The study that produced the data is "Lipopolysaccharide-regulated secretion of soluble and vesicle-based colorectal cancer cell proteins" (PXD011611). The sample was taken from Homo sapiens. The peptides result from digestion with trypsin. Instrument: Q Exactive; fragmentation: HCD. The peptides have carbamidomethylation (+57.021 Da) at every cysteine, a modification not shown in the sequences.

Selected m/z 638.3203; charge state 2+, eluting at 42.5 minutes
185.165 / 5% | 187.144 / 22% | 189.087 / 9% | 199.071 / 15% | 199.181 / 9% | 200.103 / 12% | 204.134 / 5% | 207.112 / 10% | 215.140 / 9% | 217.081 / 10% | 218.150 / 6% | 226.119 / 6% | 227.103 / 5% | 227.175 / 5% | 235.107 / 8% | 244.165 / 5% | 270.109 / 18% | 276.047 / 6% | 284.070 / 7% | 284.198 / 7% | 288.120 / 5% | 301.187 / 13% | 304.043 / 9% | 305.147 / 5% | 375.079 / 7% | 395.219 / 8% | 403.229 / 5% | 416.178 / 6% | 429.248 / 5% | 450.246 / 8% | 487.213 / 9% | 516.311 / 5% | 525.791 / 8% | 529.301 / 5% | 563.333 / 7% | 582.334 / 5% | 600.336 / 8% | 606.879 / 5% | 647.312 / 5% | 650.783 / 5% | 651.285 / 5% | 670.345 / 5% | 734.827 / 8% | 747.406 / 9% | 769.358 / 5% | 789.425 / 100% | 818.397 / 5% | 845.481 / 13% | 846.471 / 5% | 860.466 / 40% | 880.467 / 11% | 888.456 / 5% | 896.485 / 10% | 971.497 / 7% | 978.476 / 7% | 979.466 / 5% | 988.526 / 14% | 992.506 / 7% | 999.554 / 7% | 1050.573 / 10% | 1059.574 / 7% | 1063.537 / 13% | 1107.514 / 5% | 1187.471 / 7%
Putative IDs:
1. DTAQAPEIFQR	99%
Modified residues: none | Chemical formula: C55H86N16O19 | Monoisotopic mass: 1274.6255 Da | Precursor mass error: +0.4 ppm | Share of listed intensity explained: 45% | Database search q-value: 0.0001 | Order not fixed by the main ion series: D1-T2, P6-E7, F9-R11
Fragment ions: {"189.09": "a_2", "199.07": "b_2-H2O", "200.10": "int(AQ)", "217.08": "b_2", "227.10": "int(PE)", "270.11": "b_3-H2O", "288.12": "b_3", "395.22": "y_6 2+", "416.18": "b_4", "450.25": "y_3", "487.21": "b_5", "563.33": "y_4", "789.43": "y_6", "860.47": "y_7", "971.50": "y_8-NH3", "988.53": "y_8", "1059.57": "y_9"}